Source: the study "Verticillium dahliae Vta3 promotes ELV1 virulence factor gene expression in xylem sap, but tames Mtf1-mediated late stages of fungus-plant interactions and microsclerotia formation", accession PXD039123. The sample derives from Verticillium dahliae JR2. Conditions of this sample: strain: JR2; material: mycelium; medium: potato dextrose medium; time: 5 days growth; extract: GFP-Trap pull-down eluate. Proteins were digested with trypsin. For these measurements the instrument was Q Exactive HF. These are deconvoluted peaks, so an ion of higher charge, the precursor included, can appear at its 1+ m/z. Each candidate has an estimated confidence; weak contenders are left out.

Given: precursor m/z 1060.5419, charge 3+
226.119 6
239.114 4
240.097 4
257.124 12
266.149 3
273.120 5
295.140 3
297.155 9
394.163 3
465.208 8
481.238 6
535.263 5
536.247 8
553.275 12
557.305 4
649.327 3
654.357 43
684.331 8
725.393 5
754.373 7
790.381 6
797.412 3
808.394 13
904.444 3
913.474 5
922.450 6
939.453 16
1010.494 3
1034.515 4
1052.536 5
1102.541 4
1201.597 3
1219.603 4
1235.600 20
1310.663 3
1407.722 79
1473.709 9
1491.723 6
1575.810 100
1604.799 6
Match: QQPGAAPSAPQSVSNAIPAPPATQSTAPPPTSR 90%
Formula: C136H219N41O47; Theoretical neutral mass: 3178.6007 Da; Precursor error: +1.0 ppm; Explained intensity: 80%; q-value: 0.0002; Observed mass: 3178.604 Da; Order taken from the database: P3-A6, P7-A9, P10-V13, S14-A16, P18-A19, P21-Q24, S25-T26, P29-R33
Peak labels: 226.119 [int(QP)]; 239.114 [b2-H2O]; 240.097 [b2-NH3]; 257.124 [b2]; 266.149 [int(PAP)]; 273.120 [int(SNA)]; 297.155 [int(APQ)]; 465.208 [b5-NH3]; 481.238 [int(PSAPQ)]; 535.263 [b6-H2O]; 536.247 [b6-NH3]; 553.275 [b6]; 557.305 [y5]; 654.357 [y6]; 725.393 [y7]; 790.381 [b9-H2O]; 808.394 [b9]; 913.474 [y9]; 1201.597 [b13-H2O]; 1219.603 [b13]; 1310.663 [y13]; 1407.722 [y14]; 1473.709 [b16-H2O]; 1491.723 [b16]; 1575.810 [y16]; 1604.799 [b17]